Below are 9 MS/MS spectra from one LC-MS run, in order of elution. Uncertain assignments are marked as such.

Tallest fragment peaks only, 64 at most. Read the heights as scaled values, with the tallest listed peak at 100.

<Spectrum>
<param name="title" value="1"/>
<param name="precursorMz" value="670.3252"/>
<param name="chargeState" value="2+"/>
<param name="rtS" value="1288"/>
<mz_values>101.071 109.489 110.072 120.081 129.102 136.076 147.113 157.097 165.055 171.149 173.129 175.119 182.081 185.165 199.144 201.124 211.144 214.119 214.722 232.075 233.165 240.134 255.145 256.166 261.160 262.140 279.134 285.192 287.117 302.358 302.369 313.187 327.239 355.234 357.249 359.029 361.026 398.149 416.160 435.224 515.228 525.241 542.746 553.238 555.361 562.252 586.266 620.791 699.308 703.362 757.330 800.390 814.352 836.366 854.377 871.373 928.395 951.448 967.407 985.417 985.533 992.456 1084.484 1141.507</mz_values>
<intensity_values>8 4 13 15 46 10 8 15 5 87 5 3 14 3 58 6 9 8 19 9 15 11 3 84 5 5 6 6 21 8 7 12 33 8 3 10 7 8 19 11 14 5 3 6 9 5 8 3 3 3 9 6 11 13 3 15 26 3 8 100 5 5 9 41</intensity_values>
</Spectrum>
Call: VVGVGGGGGNAVEHM
Match probability: 99%
Modifications: none
Fragment assignments: imm H at 110.072 | internal-VG-CO at 129.102 | internal-VG at 157.097 | a2 at 171.149 | b2 at 199.144 | internal-GVG at 214.119 | b3 at 256.166 | y2 at 287.117 | internal-VGVG at 313.187 | a4 at 327.239 | b4 at 355.234 | y3-H2O at 398.149 | y3 at 416.160 | y4 at 515.228 | y12++ at 542.746 | y13-H2O++ at 562.252 | y5 at 586.266 | y14++ at 620.791 | y7 at 757.330 | y8 at 814.352 | y9 at 871.373 | y10 at 928.395 | y11-H2O at 967.407 | y11 at 985.417 | y12 at 1084.484 | y13 at 1141.507

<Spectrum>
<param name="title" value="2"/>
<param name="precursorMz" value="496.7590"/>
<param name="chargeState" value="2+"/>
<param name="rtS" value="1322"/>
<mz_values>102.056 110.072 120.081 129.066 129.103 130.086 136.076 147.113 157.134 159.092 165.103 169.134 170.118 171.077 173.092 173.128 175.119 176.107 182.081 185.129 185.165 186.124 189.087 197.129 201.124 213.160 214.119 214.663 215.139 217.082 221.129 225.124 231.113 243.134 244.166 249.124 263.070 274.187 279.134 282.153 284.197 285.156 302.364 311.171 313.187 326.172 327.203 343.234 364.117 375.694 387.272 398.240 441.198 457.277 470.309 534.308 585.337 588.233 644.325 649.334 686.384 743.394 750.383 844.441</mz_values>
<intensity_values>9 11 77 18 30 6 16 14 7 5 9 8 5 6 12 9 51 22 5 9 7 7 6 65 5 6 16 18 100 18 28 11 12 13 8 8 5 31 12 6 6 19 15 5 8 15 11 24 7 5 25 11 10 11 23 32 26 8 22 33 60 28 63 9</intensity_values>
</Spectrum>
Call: EITDM(+15.99)LVR
Match probability: 99%
Modifications: oxidation on M5
Fragment assignments: a1 at 102.056 | y1 at 175.119 | a2 at 215.139 | b2-H2O at 225.124 | b2 at 243.134 | y2 at 274.187 | b3-H2O at 326.172 | internal-TDM(+15.99) at 364.117 | y6++ at 375.694 | y3 at 387.272 | b4-H2O at 441.198 | y4-CH4SO at 470.309 | y4 at 534.308 | y5-CH4SO at 585.337 | b5-H2O at 588.233 | y5 at 649.334 | y6-CH4SO at 686.384 | y6 at 750.383

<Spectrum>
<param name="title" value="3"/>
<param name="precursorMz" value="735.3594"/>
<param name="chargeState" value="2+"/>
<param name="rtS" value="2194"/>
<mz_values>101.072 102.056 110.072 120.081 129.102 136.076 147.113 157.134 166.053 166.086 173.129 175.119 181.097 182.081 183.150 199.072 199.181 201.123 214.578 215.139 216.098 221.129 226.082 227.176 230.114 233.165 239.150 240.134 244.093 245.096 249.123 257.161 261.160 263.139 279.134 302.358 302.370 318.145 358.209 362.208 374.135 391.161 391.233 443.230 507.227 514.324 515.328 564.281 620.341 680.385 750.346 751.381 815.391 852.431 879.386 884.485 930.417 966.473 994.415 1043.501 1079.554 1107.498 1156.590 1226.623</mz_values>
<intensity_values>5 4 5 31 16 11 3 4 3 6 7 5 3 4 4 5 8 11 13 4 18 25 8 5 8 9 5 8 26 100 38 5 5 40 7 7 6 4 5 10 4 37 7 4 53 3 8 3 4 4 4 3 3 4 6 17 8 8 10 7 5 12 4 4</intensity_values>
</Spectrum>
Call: TFILDEADEM(+15.99)LR at M+1
Match probability: 99%
Modifications: oxidation on M10
Fragment assignments: imm E at 102.056 | imm F at 120.081 | y1 at 175.119 | a2 at 221.129 | b2 at 249.123 | b3 at 362.208 | y4 at 564.281 | y6 at 750.346 | y7-CH4SO at 815.391 | y7 at 879.386 | y8-CH4SO at 930.417 | y8 at 994.415 | y9-CH4SO at 1043.501 | y9 at 1107.498 | y10-CH4SO at 1156.590

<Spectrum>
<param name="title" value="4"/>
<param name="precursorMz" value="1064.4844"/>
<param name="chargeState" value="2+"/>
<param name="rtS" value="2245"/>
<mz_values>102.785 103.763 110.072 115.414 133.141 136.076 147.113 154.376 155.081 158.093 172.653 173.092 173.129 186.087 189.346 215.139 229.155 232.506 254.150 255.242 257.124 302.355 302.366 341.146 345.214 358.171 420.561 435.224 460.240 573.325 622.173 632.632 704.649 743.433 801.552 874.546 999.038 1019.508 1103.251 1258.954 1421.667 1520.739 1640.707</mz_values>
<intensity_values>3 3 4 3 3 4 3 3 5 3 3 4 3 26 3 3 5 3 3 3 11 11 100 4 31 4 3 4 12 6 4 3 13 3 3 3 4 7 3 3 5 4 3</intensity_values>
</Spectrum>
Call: NAATGEYGDMVEM(+15.99)GILDPTK
Match probability: 95%
Modifications: oxidation on M13
Fragment assignments: imm Y at 136.076 | y1 at 147.113 | a2 at 158.093 | b2 at 186.087 | b3 at 257.124 | b4-NH3 at 341.146 | y3 at 345.214 | b4 at 358.171 | y4 at 460.240 | y5 at 573.325 | y7 at 743.433 | y9 at 1019.508 | y13 at 1421.667 | y14-CH4SO at 1520.739

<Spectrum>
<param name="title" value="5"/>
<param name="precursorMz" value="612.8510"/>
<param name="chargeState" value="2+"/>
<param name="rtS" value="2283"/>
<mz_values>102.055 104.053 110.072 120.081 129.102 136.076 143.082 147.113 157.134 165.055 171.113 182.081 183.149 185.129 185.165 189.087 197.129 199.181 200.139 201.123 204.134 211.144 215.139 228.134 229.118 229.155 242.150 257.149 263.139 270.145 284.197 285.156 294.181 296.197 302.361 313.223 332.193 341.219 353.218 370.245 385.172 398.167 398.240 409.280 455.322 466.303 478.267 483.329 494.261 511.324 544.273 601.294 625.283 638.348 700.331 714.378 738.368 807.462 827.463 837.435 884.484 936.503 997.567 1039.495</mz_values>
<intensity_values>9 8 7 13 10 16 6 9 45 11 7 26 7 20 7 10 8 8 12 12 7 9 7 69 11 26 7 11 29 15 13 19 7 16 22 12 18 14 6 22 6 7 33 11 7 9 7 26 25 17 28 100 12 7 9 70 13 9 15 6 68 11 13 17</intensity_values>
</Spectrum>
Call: GGILGIIGPN(+0.98)GAGK
Match probability: 98%
Modifications: deamidation on N10
Fragment assignments: y1-H2O at 129.102 | y1 at 147.113 | internal-GI at 171.113 | a3 at 200.139 | y2 at 204.134 | b3 at 228.134 | internal-GIL at 284.197 | a4 at 313.223 | y4 at 332.193 | b4 at 341.219 | a5 at 370.245 | internal-PN(+0.98)GAG at 398.167 | b5 at 398.240 | a6 at 483.329 | b6 at 511.324 | y6 at 544.273 | y7 at 601.294 | y8 at 714.378 | y9 at 827.463 | y10 at 884.484 | y11 at 997.567

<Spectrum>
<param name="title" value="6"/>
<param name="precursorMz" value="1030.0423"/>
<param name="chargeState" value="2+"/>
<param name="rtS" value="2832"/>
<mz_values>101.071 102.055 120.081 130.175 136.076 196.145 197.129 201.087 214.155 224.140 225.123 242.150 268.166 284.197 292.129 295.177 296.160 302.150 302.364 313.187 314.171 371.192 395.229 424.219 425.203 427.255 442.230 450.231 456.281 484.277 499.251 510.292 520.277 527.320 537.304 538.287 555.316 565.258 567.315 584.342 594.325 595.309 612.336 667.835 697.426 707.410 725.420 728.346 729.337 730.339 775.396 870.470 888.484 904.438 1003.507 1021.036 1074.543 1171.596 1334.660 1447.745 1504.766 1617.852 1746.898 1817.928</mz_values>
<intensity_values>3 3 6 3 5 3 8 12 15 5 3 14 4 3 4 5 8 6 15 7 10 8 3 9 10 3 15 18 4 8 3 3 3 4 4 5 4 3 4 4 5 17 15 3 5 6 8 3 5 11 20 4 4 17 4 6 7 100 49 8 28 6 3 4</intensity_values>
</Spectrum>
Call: unidentified

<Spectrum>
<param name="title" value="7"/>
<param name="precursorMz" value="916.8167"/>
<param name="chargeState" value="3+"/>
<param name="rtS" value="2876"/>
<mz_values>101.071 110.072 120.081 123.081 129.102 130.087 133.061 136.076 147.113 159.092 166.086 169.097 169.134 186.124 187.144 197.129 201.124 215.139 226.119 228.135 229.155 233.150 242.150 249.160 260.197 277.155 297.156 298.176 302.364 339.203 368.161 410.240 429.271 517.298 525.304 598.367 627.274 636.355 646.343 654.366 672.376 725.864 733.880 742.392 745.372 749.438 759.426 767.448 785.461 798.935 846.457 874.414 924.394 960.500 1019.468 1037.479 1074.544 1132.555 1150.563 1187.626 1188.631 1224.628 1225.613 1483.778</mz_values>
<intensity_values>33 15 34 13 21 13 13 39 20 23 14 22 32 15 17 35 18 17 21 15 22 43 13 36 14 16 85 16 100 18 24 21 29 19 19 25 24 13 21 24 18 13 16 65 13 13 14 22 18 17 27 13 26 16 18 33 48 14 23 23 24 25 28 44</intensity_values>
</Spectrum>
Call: YLESSQTDLIIPAQLNNSLEEQLK at M+2
Match probability: 99%
Modifications: none
Fragment assignments: imm Q at 101.071 | y1-H2O at 129.102 | y1-NH3 at 130.087 | imm Y at 136.076 | y1 at 147.113 | a2 at 249.160 | y2 at 260.197 | b2 at 277.155 | internal-PAQ at 297.156 | internal-IPAQ at 410.240 | y4 at 517.298 | y5 at 646.343 | y13-NH3++ at 733.880 | y13++ at 742.392 | y6 at 759.426 | y14++ at 798.935 | y7 at 846.457 | b8 at 924.394 | y8 at 960.500 | b9-H2O at 1019.468 | b9 at 1037.479 | y9 at 1074.544 | b10-H2O at 1132.555 | b10 at 1150.563 | y10 at 1187.626 | y10 isotope at 1188.631 | y13 at 1483.778

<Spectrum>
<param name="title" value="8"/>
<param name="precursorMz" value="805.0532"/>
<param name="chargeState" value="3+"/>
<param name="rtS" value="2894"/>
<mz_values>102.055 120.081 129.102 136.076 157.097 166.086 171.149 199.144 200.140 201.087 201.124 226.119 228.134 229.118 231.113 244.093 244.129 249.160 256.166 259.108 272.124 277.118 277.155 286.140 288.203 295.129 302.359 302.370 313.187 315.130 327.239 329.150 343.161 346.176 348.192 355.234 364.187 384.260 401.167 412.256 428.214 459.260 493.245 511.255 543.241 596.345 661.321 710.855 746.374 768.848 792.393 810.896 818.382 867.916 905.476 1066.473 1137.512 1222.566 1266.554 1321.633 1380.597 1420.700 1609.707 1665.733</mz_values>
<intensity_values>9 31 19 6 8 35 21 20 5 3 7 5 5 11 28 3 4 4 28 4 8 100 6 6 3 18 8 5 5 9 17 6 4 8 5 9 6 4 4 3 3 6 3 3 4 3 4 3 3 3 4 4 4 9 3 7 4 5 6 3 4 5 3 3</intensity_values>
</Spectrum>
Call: VVGVGGGGGNAVEHMVAENIDGVEF
Match probability: 90%
Modifications: none
Fragment assignments: imm E at 102.055 | imm F at 120.081 | internal-VG-CO at 129.102 | internal-VG at 157.097 | y1 at 166.086 | a2 at 171.149 | b2 at 199.144 | internal-NI-CO at 200.140 | internal-AE at 201.087 | internal-VE-CO at 201.124 | internal-NI at 228.134 | internal-VE at 229.118 | internal-EN at 244.093 | b3 at 256.166 | internal-DGV at 272.124 | y2-H2O at 277.118 | internal-IDG at 286.140 | y2 at 295.129 | internal-VGVG at 313.187 | internal-AEN at 315.130 | a4 at 327.239 | internal-NID at 343.161 | b4 at 355.234 | a5 at 384.260 | internal-DGVE at 401.167 | b5 at 412.256 | internal-AENI at 428.214 | b15++ at 661.321 | b16++ at 710.855 | b17++ at 746.374 | b18++ at 810.896 | b19++ at 867.916 | b15 at 1321.633 | b16 at 1420.700

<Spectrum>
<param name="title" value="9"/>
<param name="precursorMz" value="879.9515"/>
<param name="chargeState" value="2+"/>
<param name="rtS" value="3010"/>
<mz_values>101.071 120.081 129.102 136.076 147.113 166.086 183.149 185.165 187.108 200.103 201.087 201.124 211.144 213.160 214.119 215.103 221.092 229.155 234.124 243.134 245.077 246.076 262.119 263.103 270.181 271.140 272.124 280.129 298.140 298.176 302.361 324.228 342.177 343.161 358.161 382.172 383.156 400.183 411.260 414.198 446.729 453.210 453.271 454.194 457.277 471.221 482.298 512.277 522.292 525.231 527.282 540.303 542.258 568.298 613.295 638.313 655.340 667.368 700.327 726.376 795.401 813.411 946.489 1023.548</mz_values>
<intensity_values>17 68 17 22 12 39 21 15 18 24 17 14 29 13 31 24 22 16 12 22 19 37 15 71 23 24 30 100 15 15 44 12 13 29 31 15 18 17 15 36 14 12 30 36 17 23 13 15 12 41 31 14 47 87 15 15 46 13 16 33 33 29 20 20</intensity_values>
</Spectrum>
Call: QAAEAAIASPLLEDVNF
Match probability: 99%
Modifications: none
Fragment assignments: a1 at 101.071 | imm F at 120.081 | y1 at 166.086 | internal-PL-CO at 183.149 | internal-DV-CO at 187.108 | b2 at 200.103 | internal-AE at 201.087 | internal-PL at 211.144 | internal-VN at 214.119 | internal-DV at 215.103 | internal-LE at 243.134 | internal-ED at 245.077 | y2-H2O at 262.119 | y2-NH3 at 263.103 | b3 at 271.140 | internal-AAE at 272.124 | y2 at 280.129 | internal-SPL at 298.176 | internal-PLL at 324.228 | internal-AAEA at 343.161 | internal-LED at 358.161 | b4-H2O at 382.172 | b4-NH3 at 383.156 | b4 at 400.183 | internal-SPLL at 411.260 | b5-H2O at 453.210 | internal-PLLE at 453.271 | b5-NH3 at 454.194 | b5 at 471.221 | b6-NH3 at 525.231 | b6 at 542.258 | internal-PLLED at 568.298 | b7-NH3 at 638.313 | b7 at 655.340 | internal-PLLEDV at 667.368 | b8 at 726.376 | b9-H2O at 795.401 | b9 at 813.411 | y8 at 946.489 | b11 at 1023.548

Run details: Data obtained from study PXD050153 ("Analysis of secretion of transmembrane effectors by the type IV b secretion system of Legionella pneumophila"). The sample material stems from Legionella pneumophila. The study asks how transmembrane-domain effectors of Legionella pneumophila are secreted by the type IVb (Dot/Icm) secretion system. Bacterial crude membranes were separated on a sucrose density gradient into 12 fractions, and fractions were analysed by in-gel digestion and LC-MS/MS to profile effector localisation. Some inner membrane samples were urea-extracted before analysis. Digestion was done with trypsin. These are HCD spectra acquired on Q Exactive.